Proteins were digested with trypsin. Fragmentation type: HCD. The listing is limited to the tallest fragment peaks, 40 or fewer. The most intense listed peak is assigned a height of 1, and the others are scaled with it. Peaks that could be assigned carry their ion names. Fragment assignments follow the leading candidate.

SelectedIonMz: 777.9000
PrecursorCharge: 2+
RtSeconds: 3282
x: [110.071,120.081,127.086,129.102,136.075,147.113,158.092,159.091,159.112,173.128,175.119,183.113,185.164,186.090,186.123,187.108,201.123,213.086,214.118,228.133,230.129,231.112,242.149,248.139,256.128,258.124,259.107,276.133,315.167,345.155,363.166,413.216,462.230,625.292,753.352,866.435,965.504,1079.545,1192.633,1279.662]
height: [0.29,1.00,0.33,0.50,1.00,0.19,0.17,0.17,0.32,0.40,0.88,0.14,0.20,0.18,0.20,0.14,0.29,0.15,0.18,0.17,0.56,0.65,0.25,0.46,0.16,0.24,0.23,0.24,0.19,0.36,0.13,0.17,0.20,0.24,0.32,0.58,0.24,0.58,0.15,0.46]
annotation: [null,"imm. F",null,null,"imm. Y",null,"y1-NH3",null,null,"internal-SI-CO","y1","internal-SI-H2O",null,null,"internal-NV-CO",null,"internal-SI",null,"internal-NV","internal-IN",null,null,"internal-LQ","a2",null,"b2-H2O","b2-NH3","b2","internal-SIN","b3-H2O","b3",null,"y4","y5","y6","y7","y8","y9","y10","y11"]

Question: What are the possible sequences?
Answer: QFSINVLQYSAER - almost certain, 99%

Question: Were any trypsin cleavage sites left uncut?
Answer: Zero.

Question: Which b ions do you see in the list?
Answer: b2 and b3.